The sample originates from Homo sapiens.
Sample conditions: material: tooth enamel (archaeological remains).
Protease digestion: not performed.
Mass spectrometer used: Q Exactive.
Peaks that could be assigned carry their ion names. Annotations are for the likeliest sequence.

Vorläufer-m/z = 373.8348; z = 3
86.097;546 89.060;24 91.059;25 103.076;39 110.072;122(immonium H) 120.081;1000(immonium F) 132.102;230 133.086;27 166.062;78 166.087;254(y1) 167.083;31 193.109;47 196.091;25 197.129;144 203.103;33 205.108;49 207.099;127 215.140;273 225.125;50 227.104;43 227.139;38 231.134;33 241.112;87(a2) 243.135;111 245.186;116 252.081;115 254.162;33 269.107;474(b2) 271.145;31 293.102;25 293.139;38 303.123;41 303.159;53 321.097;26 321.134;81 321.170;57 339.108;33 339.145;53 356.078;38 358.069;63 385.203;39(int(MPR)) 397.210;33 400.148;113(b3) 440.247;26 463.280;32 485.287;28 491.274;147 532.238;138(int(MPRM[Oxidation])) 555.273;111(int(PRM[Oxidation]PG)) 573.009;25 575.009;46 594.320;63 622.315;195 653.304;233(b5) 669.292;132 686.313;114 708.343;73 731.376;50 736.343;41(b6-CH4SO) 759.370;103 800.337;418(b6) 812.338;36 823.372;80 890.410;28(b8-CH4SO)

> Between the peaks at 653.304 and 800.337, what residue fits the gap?
It works out to 147.033, which fits methionine (M) with oxidation (residue mass 147.035).

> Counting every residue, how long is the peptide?
A total of 9 residues.

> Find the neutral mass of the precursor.
Using (m/z − 1.00728) × 3, the mass is 1118.483 Da.

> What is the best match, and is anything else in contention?
1. MHMPRM[Oxidation]PGF - 95%

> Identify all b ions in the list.
b2, b3, b5 and b6.

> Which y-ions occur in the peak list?
y1.

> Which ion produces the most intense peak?
It is immonium F at m/z 120.081: the immonium ion of phenylalanine.

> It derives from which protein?
Enamelin (ENAM, Q9NRM1), residues 42 to 50.